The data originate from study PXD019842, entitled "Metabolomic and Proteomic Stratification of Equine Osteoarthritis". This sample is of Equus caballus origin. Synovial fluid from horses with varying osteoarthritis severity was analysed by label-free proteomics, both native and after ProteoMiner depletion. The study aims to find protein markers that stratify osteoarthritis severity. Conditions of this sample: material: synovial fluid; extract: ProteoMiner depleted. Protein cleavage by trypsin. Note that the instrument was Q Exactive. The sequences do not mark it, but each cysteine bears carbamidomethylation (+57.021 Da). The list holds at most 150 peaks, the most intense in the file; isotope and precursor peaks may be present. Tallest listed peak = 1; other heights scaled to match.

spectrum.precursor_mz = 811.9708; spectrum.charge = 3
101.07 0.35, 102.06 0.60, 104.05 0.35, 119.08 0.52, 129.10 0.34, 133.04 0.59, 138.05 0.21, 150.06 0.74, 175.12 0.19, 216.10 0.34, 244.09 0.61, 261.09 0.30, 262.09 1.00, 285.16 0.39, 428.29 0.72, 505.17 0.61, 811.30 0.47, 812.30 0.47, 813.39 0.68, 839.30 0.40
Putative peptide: TCQDINECETTNECREDEM, low, 60%
Observed mass: 2432.891 Da
Marked peaks:
* 150.06 = y1
* 839.30 = y6
* 262.09 = b2
* 505.17 = b4
* 261.09 = y2-H2O
* 216.10 = int(TN)
* 244.09 = int(QD)
* 101.07 = imm. Q
* 102.06 = imm. E
* 104.05 = imm. M
* 133.04 = imm. C(cam)